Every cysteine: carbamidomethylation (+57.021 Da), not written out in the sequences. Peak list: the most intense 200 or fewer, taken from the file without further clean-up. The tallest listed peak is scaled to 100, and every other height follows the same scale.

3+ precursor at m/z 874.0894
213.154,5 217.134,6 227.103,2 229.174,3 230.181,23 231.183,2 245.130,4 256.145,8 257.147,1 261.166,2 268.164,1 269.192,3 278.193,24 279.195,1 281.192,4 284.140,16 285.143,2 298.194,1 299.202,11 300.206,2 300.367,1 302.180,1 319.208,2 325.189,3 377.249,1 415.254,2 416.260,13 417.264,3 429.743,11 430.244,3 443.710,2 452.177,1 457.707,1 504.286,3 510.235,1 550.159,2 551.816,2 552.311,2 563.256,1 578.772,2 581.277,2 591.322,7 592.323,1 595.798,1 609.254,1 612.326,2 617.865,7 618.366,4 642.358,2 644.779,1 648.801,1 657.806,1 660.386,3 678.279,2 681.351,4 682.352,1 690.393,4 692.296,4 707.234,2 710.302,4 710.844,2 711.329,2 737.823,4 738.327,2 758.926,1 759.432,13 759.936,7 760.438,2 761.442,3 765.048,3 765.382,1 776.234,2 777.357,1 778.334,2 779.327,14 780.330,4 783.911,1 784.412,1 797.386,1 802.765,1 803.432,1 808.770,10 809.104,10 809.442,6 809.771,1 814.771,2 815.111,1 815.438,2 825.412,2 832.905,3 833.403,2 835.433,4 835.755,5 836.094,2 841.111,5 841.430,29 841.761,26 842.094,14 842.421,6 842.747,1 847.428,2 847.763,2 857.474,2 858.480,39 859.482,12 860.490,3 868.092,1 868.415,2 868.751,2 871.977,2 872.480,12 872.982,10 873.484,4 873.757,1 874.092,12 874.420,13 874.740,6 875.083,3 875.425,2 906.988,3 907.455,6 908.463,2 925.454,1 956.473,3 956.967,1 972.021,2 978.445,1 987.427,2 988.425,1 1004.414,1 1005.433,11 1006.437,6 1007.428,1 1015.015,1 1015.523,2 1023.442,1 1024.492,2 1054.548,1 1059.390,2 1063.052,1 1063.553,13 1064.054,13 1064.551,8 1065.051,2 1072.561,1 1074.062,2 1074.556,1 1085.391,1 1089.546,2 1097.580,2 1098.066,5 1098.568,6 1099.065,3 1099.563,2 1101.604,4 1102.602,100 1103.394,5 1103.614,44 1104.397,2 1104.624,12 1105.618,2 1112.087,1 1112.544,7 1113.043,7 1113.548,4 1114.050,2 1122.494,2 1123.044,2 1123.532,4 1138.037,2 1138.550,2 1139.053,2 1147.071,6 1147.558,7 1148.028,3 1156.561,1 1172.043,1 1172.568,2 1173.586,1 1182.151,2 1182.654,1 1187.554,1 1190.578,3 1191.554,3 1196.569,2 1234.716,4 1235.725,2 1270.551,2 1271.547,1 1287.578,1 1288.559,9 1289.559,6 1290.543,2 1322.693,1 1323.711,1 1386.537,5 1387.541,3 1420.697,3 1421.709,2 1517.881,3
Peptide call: K(+4.03)PS(+79.97)PSES(+79.97)PEPWK(+4.03)PFPAVSPEPR(+6.02) - secure
Chemical formula: C107[13C]6H162[2H]8N28O39P2; Precursor mass error: +4.0 ppm; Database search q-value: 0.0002; Organism: Homo sapiens
Fragment matches: 213.154 = b2-NH3, 217.134 = internal-PF-CO, 227.103 = internal-PE, 230.181 = b2, 231.183 = b2 isotope, 245.130 = internal-PF, 256.145 = internal-PW-CO, 257.147 = internal-PW-CO isotope, 261.166 = y2-NH3, 268.164 = internal-PAV, 278.193 = y2, 279.195 = y2 isotope, 284.140 = internal-PW, 285.143 = internal-PW isotope, 299.202 = b3-H3PO4, 300.206 = b3-H3PO4 isotope, 319.208 = internal-WK(+4.03), 377.249 = internal-K(+4.03)PF, 416.260 = internal-PWK(+4.03), 417.264 = internal-PWK(+4.03) isotope, 429.743 = y8²⁺, 430.244 = y8²⁺ isotope, 504.286 = y4, 510.235 = internal-PEPW, 563.256 = b5-H2O, 591.322 = y5, 592.323 = y5 isotope, 612.326 = b6-H3PO4, 617.865 = y11²⁺, 618.366 = y11²⁺ isotope, 642.358 = internal-PEPWK(+4.03), 644.779 = b11-H3PO4²⁺, 660.386 = internal-PWK(+4.03)PF, 690.393 = y6, 692.296 = b6-H2O, 707.234 = internal-PSES(+79.97)PE, 710.302 = b6, 710.844 = b12-H3PO4²⁺, 759.432 = y13²⁺, 759.936 = y13²⁺ isotope, 760.438 = y13²⁺ 2nd isotope, 779.327 = b7-H3PO4, 780.330 = b7-H3PO4 isotope, 832.905 = b14-H3PO4²⁺, 833.403 = b14-H3PO4²⁺ isotope, 841.430 = p-H3PO4³⁺, 841.761 = p-H3PO4³⁺ isotope, 842.094 = p-H3PO4³⁺ 2nd isotope, 842.421 = p-H3PO4³⁺ 3rd isotope, 858.480 = y8, 859.482 = y8 isotope, 860.490 = y8 2nd isotope, 868.092 = p-H2O³⁺, 868.415 = p-NH3³⁺, 868.751 = p-NH3³⁺ isotope, 872.480 = y15²⁺, 872.982 = y15²⁺ isotope, 873.484 = y15²⁺ 2nd isotope, 874.092 = p³⁺, 874.420 = p³⁺ isotope, 906.988 = y16-H3PO4²⁺, 1005.433 = b9-H3PO4, 1006.437 = b9-H3PO4 isotope, 1063.553 = y19-H3PO4²⁺, 1064.054 = y19-H3PO4²⁺ isotope, 1064.551 = y19-H3PO4²⁺ 2nd isotope, 1065.051 = y19-H3PO4²⁺ 3rd isotope, 1085.391 = b9-H2O, 1102.602 = y10, 1103.394 = b9, 1103.614 = y10 isotope, 1104.397 = b9 isotope, 1104.624 = y10 2nd isotope, 1105.618 = y10 3rd isotope, 1112.544 = y19²⁺, 1113.043 = y19²⁺ isotope, 1113.548 = y19²⁺ 2nd isotope, 1114.050 = y19²⁺ 3rd isotope, 1123.044 = b20-H3PO4²⁺, 1172.043 = b20²⁺, 1234.716 = y11, 1235.725 = y11 isotope, 1288.559 = b11-H3PO4, 1289.559 = b11-H3PO4 isotope, 1386.537 = b11, 1387.541 = b11 isotope

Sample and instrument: Species: Homo sapiens. Sample details: strain: Jurkat (CD22BBz CAR clone) co-incubated with NALM6; material: cells; time: 15 min co-incubation; extract: phosphopeptides (TiO2 and Fe-NTA enrichment); fraction: high pH fraction 11. The protease used was trypsin. The fragmentation method was HCD, and the measurements were made on Q Exactive HF-X.